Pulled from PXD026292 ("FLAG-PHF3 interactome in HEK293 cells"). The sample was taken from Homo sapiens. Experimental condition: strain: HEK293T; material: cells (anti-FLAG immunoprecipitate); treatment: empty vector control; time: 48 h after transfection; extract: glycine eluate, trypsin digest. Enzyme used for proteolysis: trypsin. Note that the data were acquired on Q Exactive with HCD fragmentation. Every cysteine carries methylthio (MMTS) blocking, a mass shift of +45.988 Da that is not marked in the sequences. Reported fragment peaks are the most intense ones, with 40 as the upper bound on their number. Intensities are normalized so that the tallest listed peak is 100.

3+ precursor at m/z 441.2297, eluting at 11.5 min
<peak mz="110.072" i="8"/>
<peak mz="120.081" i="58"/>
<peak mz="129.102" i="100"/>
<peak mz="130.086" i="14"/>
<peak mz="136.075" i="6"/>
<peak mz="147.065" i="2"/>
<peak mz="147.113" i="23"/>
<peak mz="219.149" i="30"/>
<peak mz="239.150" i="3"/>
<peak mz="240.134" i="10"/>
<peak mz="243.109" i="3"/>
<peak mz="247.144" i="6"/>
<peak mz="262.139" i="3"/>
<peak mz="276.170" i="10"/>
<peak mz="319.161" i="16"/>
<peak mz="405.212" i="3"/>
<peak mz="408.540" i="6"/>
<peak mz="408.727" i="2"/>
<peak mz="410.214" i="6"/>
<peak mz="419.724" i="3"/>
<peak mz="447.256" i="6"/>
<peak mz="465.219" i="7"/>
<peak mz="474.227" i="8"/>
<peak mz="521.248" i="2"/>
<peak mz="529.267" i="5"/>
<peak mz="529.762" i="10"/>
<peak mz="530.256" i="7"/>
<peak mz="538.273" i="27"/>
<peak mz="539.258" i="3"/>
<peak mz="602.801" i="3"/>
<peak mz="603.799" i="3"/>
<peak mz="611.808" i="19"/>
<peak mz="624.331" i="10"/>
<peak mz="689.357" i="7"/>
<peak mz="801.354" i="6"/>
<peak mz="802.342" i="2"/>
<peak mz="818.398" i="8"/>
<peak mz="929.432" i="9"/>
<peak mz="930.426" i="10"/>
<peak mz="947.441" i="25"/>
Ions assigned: y1 (147.11), y2 (262.14), y3 (319.16), y4 (447.26), y6 (689.36), y7 (818.40), y8 (947.44), y8++ (474.23), y9++ (538.27), y10++ (611.81), b2 (247.14), y1-H2O (129.10), y1-NH3 (130.09), y8-H2O (929.43), y8-H2O++ (465.22), y9-H2O++ (529.27), y9-NH3++ (529.76), y10-H2O++ (602.80), a2 (219.15), internal NQ (243.11), internal FK (276.17), internal FKE (405.21), imm F (120.08)
Sequence: VFKEENQKGDK
Chance of being right: 99%
PTMs: none; Elemental formula: C57H92N16O20; Precursor error: -0.1 ppm; Intensity explained: 82%; Bonds covered: 9 of 10; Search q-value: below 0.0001; Source protein: Bcl-2-associated transcription factor 1 (BCLAF1, Q9NYF8); Position in protein: 674-684; Order not shown by the fragments: N6-Q7